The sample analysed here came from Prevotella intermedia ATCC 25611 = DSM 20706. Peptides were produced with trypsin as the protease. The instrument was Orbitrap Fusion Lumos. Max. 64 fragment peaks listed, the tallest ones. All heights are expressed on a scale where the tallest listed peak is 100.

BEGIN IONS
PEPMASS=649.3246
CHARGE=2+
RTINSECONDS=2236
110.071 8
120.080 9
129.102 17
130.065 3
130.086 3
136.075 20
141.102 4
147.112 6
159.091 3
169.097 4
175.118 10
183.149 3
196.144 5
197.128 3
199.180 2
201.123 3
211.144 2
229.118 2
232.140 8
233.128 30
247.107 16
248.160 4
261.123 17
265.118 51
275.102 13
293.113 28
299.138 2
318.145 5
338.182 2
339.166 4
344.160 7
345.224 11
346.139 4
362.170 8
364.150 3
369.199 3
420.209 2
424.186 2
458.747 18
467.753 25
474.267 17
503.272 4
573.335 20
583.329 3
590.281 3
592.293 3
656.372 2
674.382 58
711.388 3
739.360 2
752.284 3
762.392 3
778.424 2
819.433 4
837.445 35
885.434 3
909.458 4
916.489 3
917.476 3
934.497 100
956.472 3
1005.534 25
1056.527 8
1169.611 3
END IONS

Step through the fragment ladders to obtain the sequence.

In neutral form, the 2+ precursor at m/z 649.3246 has a mass of 1296.635 Da.

y ions read from the C-terminal end; the starting point is water plus a proton (19.018):
y1 175.118: +156.100 = R
y2 232.140: +57.022 = G
y3 345.224: +113.084 = L/I
y4 474.267: +129.043 = E
y5 573.335: +99.068 = V
y6 674.382: +101.047 = T
y7 837.445: +163.063 = Y
y8 934.497: +97.052 = P
y9 1005.534: +71.037 = A
Delta mass, final y ion to intact peptide (MH+): 292.11 = a gap, perhaps E + Y

For the b series, read from the N-terminus and start from a proton (1.007):
b2 293.113: +292.106 = a gap, perhaps E + Y
b3 364.150: +71.037 = A

Putting the steps together: <gap 292.106>APYTVELGR. This is not a full sequence. L = Leu or Ile.

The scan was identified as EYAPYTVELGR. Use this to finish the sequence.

EY accounts for the 292.106 gap (calc. 292.106).
Its calculated mass is 1296.635 Da, and the precursor gives 1296.635.

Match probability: 99%
Peak labels:
- y1, 175.118
- y2, 232.140
- y3, 345.224
- y4, 474.267
- y5, 573.335
- y6, 674.382
- y7, 837.445
- y8, 934.497
- y8 2+, 467.753
- y9, 1005.534
- y9 2+, 503.272
- b2, 293.113
- b3, 364.150
- y6-H2O, 656.372
- y7-H2O, 819.433
- y8-H2O, 916.489
- y8-NH3, 917.476
- y8-H2O 2+, 458.747
- b2-H2O, 275.102
- b3-H2O, 346.139
- a2, 265.118
- internal AP-CO, 141.102
- internal AP, 169.097
- internal TV, 201.123
- internal VE, 229.118
- internal PY-CO, 233.128
- internal PY, 261.123
- internal PYT-H2O, 344.160
- internal PYT, 362.170
- internal PYTVE, 590.281
- imm Y, 136.075